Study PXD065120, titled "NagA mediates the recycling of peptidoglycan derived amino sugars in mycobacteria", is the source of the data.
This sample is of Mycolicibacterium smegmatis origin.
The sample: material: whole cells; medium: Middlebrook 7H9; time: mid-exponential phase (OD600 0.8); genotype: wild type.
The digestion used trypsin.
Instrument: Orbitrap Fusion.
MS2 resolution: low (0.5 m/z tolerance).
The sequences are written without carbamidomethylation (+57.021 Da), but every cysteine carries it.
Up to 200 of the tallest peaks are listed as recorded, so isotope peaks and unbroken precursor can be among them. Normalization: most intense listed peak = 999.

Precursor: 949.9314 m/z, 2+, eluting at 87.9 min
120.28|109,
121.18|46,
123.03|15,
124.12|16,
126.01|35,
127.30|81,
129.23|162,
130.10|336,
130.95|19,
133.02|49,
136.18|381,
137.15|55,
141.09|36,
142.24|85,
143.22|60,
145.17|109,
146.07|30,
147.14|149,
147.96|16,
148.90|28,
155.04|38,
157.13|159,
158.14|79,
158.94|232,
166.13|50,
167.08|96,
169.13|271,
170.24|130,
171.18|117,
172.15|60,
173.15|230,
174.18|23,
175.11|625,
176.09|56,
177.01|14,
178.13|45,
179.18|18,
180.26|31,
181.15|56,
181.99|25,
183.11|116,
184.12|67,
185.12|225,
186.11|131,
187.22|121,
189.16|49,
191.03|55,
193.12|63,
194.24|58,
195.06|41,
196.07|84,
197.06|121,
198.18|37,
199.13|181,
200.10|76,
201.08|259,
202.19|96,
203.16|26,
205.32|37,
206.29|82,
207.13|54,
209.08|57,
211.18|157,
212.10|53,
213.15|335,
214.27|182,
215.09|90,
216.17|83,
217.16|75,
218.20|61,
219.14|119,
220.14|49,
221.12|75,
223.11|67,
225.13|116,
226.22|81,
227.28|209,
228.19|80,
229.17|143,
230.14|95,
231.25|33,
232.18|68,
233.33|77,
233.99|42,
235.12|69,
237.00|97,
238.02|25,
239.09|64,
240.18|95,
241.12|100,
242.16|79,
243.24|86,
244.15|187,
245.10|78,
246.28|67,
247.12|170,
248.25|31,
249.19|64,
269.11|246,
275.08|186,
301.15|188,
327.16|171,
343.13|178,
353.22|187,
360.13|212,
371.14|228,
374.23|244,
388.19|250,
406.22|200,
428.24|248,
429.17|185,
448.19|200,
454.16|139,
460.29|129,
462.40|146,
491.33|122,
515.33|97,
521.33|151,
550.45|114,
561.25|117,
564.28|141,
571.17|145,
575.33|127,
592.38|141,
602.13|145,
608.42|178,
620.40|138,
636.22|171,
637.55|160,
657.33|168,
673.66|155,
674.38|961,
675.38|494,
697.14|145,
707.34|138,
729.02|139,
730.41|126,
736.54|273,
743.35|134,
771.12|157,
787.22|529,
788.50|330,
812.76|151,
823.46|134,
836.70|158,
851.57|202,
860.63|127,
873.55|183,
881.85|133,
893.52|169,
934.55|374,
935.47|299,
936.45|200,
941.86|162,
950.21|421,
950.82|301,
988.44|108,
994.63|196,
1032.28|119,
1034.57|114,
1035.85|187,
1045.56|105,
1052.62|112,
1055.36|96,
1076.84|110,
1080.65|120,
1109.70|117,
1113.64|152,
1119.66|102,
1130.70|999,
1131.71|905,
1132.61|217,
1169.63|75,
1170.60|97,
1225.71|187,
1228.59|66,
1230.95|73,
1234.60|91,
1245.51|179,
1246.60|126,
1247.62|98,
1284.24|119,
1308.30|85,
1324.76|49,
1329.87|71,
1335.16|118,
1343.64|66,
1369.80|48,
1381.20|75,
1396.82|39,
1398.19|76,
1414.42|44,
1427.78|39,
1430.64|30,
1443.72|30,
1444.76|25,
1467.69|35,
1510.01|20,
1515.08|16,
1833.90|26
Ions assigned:
- y1, 175.11
- y4, 448.19
- y6, 674.38
- y8, 934.55
- y10, 1130.70
- b2, 173.15
- b3, 230.14
- b6, 491.33
- b12, 1225.71
- y1-H2O, 157.13
- y3-NH3, 374.23
- y6-NH3, 657.33
- y10-NH3, 1113.64
- y11-NH3, 1228.59
- b2-H2O, 155.04
- b4-H2O, 269.11
- b7-H2O, 636.22
- a2, 145.17
- a5, 406.22
- imm(F), 120.28
- imm(Y), 136.18
- y6 M+1, 675.38
- y10 M+1, 1131.71
Ranking:
1) GDGGFGYDPVFLPEGSER - 99%
Monoisotopic mass: 1897.8483 Da
Precursor mass error: -0.0 ppm
Share of listed intensity explained: 26%
Source protein: dITP/XTP pyrophosphatase (MSMEI_4773, I7GD46)
Location: 151-168
Organism: Mycolicibacterium smegmatis
Neutral mass: 1897.848 Da
Order taken from the database: G1-D2, G4-G6, Y7-D8, P9-V10, F11-L12, P13-E14, G15-E17